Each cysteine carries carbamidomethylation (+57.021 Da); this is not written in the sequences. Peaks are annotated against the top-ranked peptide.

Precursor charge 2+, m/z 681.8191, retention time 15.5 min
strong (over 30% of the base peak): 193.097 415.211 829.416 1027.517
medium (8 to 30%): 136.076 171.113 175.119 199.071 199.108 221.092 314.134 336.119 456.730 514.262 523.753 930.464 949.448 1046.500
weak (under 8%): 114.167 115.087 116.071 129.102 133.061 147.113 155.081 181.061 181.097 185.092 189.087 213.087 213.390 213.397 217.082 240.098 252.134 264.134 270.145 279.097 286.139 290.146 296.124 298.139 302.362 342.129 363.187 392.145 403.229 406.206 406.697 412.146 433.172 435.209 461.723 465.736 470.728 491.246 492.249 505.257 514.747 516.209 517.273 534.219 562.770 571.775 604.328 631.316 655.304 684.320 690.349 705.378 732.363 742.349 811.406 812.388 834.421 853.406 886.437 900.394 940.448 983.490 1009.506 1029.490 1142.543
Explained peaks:
m/z 175.119: y1+
m/z 290.146: y2+
m/z 403.229: y3+
m/z 517.273: y4+
m/z 631.316: y5+
m/z 732.363: y6+
m/z 829.416: y7+
m/z 415.211: y7++
m/z 930.464: y8+
m/z 465.736: y8++
m/z 1027.517: y9+
m/z 514.262: y9++
m/z 1142.543: y10+
m/z 571.775: y10++
m/z 221.092: b2+
m/z 336.119: b3+
m/z 433.172: b4+
m/z 534.219: b5+
m/z 811.406: y7-H2O+
m/z 812.388: y7-NH3+
m/z 406.206: y7-H2O++
m/z 406.697: y7-NH3++
m/z 456.730: y8-H2O++
m/z 1009.506: y9-H2O+
m/z 505.257: y9-H2O++
m/z 562.770: y10-H2O++
m/z 516.209: b5-H2O+
m/z 193.097: a2+
m/z 171.113: internal-PT-CO
m/z 181.097: internal-PT-H2O
m/z 185.092: internal-DP-CO
m/z 199.108: internal-PT
m/z 213.087: internal-DP
m/z 279.097: internal-YD
m/z 296.124: internal-DPT-H2O
m/z 314.134: internal-DPT
m/z 655.304: internal-PTNNID
m/z 136.076: imm Y
Suggested sequence: GYDPTPTNNIDR
Certainty: almost certain, 99%
Modifications: none | Molecular formula: C57H87N17O22 | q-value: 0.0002 | Measured neutral mass: 1361.624 Da | Stretches of unproven order: G1-Y2

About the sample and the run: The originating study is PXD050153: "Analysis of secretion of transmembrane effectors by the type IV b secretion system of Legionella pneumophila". The analysed material came from Legionella pneumophila. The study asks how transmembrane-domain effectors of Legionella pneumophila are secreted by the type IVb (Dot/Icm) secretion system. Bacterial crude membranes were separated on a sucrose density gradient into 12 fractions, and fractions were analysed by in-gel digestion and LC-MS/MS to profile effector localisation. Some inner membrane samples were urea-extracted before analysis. The protease here was trypsin. Measured on Q Exactive (HCD).